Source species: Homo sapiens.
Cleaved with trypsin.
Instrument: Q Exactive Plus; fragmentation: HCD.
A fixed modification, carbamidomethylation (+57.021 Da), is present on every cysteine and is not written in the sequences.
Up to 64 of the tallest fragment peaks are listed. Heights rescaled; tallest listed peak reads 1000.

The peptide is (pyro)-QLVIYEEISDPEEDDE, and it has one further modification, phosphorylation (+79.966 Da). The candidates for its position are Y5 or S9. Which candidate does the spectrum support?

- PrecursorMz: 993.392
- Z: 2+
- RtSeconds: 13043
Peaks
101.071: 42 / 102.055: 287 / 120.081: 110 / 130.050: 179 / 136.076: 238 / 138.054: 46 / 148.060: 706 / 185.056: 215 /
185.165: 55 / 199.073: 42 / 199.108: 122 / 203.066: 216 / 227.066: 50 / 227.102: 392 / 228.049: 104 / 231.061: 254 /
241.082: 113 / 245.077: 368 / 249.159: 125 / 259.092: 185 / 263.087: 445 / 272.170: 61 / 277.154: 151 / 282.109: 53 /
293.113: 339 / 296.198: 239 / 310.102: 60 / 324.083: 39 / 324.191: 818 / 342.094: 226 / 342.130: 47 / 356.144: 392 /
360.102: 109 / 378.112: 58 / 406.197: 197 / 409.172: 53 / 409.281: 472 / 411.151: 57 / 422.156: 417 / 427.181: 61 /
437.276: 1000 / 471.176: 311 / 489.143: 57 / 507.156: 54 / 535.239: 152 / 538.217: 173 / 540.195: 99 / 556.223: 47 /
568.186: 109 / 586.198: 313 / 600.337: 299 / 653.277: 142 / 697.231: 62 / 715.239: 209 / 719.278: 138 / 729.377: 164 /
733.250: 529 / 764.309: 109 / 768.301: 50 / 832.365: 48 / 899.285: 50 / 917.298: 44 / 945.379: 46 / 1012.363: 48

Ion(s) b5 at 600.337 and b6 at 729.377: match for S9, no match for Y5. Position of the modification: S9. Written out: (pyro)-QLVIYEEIS(ph)DPEEDDE.

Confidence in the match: 99%
What each peak is:
immonium Q	101.071
immonium E	102.055
y1-H2O	130.050
immonium Y	136.076
y1	148.060
internal PE-CO	199.108
internal DD-CO	203.066
internal PE	227.102
internal DD	231.061
internal EE-H2O	241.082
y2-H2O	245.077
internal IY-CO	249.159
internal EE	259.092
y2	263.087
internal IY	277.154
internal YE	293.113
a3	296.198
b3	324.191
internal DPE	342.130
internal PEE	356.144
y3-H2O	360.102
y3	378.112
internal IYE	406.197
a4	409.281
internal YEE	422.156
b4	437.276
y4-H2O	489.143
y4	507.156
internal IYEE	535.239
internal PEEDD	586.198
b5	600.337
y6-H2O	715.239
b6	729.377
y6	733.250
y8-H3PO4	917.298